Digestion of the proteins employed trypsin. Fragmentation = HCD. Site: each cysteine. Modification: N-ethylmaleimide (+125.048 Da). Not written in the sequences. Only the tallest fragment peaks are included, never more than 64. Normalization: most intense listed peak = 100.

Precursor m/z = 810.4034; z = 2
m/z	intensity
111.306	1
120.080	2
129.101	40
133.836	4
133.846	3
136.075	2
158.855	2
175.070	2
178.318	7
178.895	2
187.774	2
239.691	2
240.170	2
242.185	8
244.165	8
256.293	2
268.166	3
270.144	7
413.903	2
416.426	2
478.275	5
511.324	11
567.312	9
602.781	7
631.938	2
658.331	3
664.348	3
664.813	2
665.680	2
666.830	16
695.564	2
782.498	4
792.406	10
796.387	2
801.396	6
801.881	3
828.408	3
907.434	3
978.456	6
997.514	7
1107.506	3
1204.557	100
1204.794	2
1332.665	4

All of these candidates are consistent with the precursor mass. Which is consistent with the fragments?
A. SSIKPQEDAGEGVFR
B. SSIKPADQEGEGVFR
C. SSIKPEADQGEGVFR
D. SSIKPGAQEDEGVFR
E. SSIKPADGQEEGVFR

Choice C (SSIKPEADQGEGVFR). Matching the b and y ions to the spectrum gives 8 for A, 8 for B, 12 for C, 7 for D and 7 for E.

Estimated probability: 99%
Annotation: immonium F at 120.080, b2 at 175.070, internal IK at 242.185, b3-18 at 270.144, y4 at 478.275, y11^2 at 602.781, y6 at 664.348, y12^2 at 666.830, y7 at 792.406, prec-18^2 at 801.396, prec-17^2 at 801.881, b8 at 828.408, y8 at 907.434, y9 at 978.456, y10 at 1107.506, y11 at 1204.557, y12 at 1332.665